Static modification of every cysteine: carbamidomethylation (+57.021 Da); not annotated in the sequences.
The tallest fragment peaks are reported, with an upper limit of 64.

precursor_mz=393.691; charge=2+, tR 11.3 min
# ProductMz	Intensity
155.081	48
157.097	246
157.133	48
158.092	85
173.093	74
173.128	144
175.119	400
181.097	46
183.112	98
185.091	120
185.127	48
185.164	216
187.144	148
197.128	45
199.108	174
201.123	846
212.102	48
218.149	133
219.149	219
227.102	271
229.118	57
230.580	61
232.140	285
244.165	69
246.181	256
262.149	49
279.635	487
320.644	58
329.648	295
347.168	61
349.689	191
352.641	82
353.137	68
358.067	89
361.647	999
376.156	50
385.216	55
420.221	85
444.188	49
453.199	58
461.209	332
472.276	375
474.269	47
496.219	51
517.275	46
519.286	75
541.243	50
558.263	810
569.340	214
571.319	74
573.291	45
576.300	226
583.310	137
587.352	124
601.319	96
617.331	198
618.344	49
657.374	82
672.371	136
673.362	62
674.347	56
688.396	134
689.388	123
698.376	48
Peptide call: DLPNDGR [strong]
Modified residues: none | Elemental formula: C31H51N11O13 | Explained intensity: 33% | Cleavages seen: 5 of 6 | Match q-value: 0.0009 | Precursor neutral mass: 785.367 Da
Ion assignments: {"175.119": "y1", "232.140": "y2", "347.168": "y3", "461.209": "y4", "558.263": "y5", "279.635": "y5(2+)", "229.118": "b2", "158.092": "y1-17", "444.188": "y4-17", "201.123": "a2"}

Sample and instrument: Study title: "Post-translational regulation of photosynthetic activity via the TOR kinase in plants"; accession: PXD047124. Sample species: Nicotiana benthamiana. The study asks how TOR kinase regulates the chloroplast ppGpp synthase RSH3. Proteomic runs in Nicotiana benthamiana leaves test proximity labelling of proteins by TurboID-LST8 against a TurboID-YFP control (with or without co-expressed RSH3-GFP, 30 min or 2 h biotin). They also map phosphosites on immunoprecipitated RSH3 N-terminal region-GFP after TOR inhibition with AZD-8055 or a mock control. Conditions of this sample: material: leaf; treatment: biotin labelling; time: 30 min; extract: streptavidin enrichment of biotinylated proteins. The sample was digested using trypsin. Run on Q Exactive, fragmented with HCD.